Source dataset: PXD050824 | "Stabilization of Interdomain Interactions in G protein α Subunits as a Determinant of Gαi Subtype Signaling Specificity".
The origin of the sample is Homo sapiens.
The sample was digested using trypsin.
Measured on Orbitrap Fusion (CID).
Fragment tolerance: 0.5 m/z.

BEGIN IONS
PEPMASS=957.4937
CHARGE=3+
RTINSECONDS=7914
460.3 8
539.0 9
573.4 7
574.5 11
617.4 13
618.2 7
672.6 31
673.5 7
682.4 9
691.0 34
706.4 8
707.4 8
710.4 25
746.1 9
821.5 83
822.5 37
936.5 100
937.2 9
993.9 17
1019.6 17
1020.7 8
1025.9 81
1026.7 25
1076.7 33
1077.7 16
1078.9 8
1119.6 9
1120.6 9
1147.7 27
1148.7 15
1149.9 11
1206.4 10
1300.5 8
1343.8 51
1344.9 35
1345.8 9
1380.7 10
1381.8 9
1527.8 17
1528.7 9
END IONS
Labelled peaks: 460.3 y4, 573.4 y5, 710.4 y6, 1019.6 y9, 1076.7 y10, 539.0 y10(2+), 1147.7 y11, 574.5 y11(2+), 1343.8 y13, 672.6 y13(2+), 746.1 y14(2+), 1025.9 y19(2+), 706.4 b4, 821.5 b5, 1119.6 b8, 1380.7 b10, 691.0 b10(2+), 1527.8 b11, 1206.4 b20(2+), 1300.5 b22(2+), 822.5 b5 isotope, 1020.7 y9 isotope, 1077.7 y10 isotope, 1148.7 y11 isotope, 1344.9 y13 isotope, 1381.8 b10 isotope, 1528.7 b11 isotope
Putative peptide: [TMT6plex]-IYAEDPSNNFM[Oxidation]PVAGPLVHLSTPR (secure, 99%)
Modified residues: a TMT 6/10/11-plex tag on the N-terminus and oxidation on M11; Theoretical neutral mass: 2869.4636 Da; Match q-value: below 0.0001; Protein match: Methylcrotonoyl-CoA carboxylase subunit alpha, mitochondrial (MCCC1, Q96RQ3)